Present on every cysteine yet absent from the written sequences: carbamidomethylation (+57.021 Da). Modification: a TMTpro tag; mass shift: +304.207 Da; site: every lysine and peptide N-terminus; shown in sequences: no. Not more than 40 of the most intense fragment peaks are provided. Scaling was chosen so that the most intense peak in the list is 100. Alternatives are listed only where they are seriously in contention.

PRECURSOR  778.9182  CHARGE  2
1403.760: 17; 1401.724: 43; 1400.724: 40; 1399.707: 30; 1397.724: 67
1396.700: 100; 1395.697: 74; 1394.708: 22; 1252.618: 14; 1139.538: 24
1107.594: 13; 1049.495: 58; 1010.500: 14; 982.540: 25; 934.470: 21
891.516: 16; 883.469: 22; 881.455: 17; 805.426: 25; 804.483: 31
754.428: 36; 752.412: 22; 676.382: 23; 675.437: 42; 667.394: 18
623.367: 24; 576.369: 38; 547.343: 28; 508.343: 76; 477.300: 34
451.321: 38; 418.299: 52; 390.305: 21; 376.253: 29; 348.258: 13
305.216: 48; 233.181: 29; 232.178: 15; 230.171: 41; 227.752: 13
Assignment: LEEEEDGK 0.99
PTMs: only the fixed ones
Formula: C54[13C]14H111N11[15N]4O25
Precursor mass error: -0.5 ppm
Source protein: DNA topoisomerase 1 (TOP1, P11387)
Protein positions: 165-172
Protein's organism: Homo sapiens
Precursor neutral mass: 1555.822 Da
Fragment annotation: 508.34 = y2+; 1049.50 = b6+; 418.30 = b1+; 305.22 = cleaved tag; 451.32 = y1+; 547.34 = b2+; 805.43 = b4+; 623.37 = y3+; 1139.54 = y7+; 676.38 = b3+; 752.41 = y4+; 934.47 = b5+; 390.31 = a1+; 881.46 = y5+; 1010.50 = y6+

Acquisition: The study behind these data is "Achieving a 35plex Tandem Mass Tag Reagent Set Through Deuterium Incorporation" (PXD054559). The sample analysed here came from Homo sapiens. Digestion: trypsin. Fragmentation = HCD.